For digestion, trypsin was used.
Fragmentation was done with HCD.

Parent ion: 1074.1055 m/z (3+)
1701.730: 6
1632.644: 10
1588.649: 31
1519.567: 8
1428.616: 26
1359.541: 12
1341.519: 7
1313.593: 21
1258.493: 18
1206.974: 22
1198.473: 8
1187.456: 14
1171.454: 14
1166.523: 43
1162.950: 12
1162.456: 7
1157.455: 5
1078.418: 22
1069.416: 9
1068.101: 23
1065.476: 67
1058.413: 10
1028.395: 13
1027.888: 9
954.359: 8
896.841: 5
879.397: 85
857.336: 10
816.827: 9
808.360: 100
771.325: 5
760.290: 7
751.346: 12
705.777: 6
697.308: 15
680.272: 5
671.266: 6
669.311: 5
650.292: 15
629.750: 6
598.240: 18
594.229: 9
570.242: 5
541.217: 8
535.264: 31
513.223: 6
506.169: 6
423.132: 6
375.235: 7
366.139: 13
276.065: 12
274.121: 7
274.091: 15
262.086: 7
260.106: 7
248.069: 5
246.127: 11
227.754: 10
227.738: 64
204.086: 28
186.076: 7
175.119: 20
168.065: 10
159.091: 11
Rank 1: VC[+57.0215]SGHGVC[+57.0215]SNEATC[+57.0215]IC[+57.0215]DFTWAGTDC[+57.0215]SIR
Confidence in the match: confident, 99%
Mods: carbamidomethylation on C2, carbamidomethylation on C8, carbamidomethylation on C14, carbamidomethylation on C16 and carbamidomethylation on C25; Calculated monoisotopic mass: 3219.2937 Da; Error: +0.3 ppm; Matched intensity: 83%; Backbone bonds with an ion: 22 of 27; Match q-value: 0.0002; Neutral mass: 3219.295 Da; Order taken from the database: V1-C2, S3-H5, S9-N10, S26-I27
Annotated peaks: immonium W at 159.091, y1+ at 175.119, int. C[+57.0215]I-CO at 246.127, int. C[+57.0215]S at 248.069, b2+ at 260.106, int. TC[+57.0215] at 262.086, int. C[+57.0215]I at 274.121, int. C[+57.0215]D at 276.065, y3+ at 375.235, int. C[+57.0215]DF at 423.132, a5+ at 513.223, y4+ at 535.264, b5+ at 541.217, a6+ at 570.242, b11++ at 594.229, b6+ at 598.240, b12++ at 629.750, y5+ at 650.292, a7+ at 669.311, b13-H2O++ at 671.266, b13++ at 680.272, b7+ at 697.308, y6+ at 751.346, b14++ at 760.290, y7+ at 808.360, b15++ at 816.827, b8+ at 857.336, y8+ at 879.397, b16++ at 896.841, b17++ at 954.359, b18++ at 1027.888, b18++ M+1 at 1028.395, b10+ at 1058.413, y9+ at 1065.476, precursor-H2O+++ at 1068.101, b19-H2O++ at 1069.416, b19++ at 1078.418, b20-H2O++ at 1162.456, b20-NH3++ at 1162.950, y10+ at 1166.523, b20++ at 1171.454, b11+ at 1187.456, b21++ at 1206.974, b12+ at 1258.493, y11+ at 1313.593, b13-H2O+ at 1341.519, b13+ at 1359.541, y12+ at 1428.616, b14+ at 1519.567, y13+ at 1588.649, b15+ at 1632.644, y14+ at 1701.730